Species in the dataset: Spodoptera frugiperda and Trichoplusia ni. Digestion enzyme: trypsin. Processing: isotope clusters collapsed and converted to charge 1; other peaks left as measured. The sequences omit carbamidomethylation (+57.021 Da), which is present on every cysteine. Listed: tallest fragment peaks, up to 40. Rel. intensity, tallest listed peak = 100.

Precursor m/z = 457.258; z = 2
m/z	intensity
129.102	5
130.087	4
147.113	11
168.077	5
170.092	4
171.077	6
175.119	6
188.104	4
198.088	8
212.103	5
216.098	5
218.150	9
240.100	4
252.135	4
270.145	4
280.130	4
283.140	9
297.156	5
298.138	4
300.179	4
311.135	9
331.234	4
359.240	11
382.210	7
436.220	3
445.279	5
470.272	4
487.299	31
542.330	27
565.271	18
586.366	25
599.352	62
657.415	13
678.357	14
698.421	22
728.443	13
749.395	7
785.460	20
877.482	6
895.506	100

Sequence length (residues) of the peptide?
Number of residues: 9.

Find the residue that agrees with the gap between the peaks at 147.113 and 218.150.
The gap amounts to 71.037; the matching residue is alanine (A) at residue mass 71.037.

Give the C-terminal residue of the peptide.
Lysine, written K.

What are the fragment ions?
y1 +K	147.113
y2 +A	218.150
y3 +L	331.234
y4 +N	445.279
y5 +P	542.330
y6 +G	599.352
y6++	300.179
y7 +V	698.421
y8 +S	785.460
b2 +QS	216.098
y1-H2O	129.102
y1-NH3	130.087
b2-H2O	198.088
b3-H2O	297.156
b3-NH3	298.138
b6-H2O	565.271
b7-H2O	678.357
b8-H2O	749.395
a2	188.104
int. PN	212.103
int. GPNL	382.210

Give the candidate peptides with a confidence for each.
1) QSVGPNLAK, probability 0.99

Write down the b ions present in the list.
b2.

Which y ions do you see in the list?
y1, y2, y3, y4, y5, y6, y7 and y8.